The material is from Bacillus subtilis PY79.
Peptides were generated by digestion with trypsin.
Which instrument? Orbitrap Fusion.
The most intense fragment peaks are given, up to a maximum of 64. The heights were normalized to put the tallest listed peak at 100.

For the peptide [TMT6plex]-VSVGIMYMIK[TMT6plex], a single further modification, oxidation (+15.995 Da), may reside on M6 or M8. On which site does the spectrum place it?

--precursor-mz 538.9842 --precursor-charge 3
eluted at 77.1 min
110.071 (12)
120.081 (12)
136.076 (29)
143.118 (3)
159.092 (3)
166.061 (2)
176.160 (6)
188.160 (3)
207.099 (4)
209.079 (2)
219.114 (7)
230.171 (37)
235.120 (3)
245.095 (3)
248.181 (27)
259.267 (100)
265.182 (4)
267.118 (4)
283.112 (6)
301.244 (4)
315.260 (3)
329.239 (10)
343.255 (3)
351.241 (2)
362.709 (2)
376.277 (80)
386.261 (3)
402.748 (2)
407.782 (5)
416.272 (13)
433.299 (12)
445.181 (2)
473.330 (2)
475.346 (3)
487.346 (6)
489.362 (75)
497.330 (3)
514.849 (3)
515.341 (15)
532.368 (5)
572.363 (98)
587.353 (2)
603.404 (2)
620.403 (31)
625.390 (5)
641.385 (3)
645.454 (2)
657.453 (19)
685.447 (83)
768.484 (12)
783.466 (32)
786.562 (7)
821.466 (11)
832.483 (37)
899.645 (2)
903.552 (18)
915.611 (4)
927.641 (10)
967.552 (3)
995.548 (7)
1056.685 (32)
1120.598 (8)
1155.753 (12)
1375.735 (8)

The observation of y(3) at 620.403, y(4) at 783.466 and b(6) at 832.483 is consistent with M6 and inconsistent with M8. The modification sits at M6, so the peptide is [TMT6plex]-VSVGIM[Oxidation]YMIK[TMT6plex].

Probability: 99%
Ion assignments: b(4) = 572.363, b(5) = 685.447, y(1) = 376.277, y(2) = 489.362, whole tag = 230.171, b(6) = 832.483, y(4) = 783.466, y(3) = 620.403, imm(Y) = 136.076, a(5) = 657.453, b(3) = 515.341, b(2) = 416.272, b(6)-CH4SO = 768.484, b(1) = 329.239, b(7) = 995.548, a(3) = 487.346, a(1) = 301.244, b(3)-H2O = 497.330, a(7) = 967.552
Apparently also in the isolation window: [TMT6plex]-K[TMT6plex]NLIEVPM[Oxidation]VGTTIPHEIIGR (5+, m/z 539.12): y(5) = 587.353, y(7) = 821.466, b(4) = 927.641, b(5) = 1056.685, b(6) = 1155.753